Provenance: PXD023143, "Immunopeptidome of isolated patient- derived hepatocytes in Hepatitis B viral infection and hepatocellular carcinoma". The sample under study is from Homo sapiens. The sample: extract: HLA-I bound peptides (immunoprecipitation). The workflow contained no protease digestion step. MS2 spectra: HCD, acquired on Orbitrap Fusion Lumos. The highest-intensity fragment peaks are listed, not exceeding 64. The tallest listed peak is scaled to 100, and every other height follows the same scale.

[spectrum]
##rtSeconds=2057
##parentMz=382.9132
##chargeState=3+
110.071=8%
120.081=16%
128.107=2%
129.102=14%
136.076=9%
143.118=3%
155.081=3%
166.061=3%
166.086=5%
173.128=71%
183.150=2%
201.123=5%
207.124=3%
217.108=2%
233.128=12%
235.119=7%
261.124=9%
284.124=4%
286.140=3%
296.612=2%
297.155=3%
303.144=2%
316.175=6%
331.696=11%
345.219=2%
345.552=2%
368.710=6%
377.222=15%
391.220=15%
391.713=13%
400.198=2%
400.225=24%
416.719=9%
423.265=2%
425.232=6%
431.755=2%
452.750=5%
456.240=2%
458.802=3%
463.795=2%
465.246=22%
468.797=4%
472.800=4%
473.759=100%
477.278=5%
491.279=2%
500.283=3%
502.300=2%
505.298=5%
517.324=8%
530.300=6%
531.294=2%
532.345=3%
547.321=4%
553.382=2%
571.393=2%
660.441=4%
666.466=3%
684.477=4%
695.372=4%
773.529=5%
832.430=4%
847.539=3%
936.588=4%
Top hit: IPYLKKSKVA, probable
Mods: none | Elemental formula: C55H95N13O13 | Calculated monoisotopic mass: 1145.7172 Da | Share of listed intensity explained: 8% | Backbone bonds with an ion: 5 of 9 | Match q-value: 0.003 | From protein: Hydroxysteroid dehydrogenase-like protein 2 (HSDL2, Q6YN16) | Species: Homo sapiens | Order not shown by the fragments: K6-A10
Fragment ions: {"136.076": "imm Y", "183.150": "a2+", "345.219": "y9+++", "345.552": "y9+++ M+1", "468.797": "y8++", "517.324": "y9++", "532.345": "y5+", "660.441": "y6+", "773.529": "y7+", "936.588": "y8+"}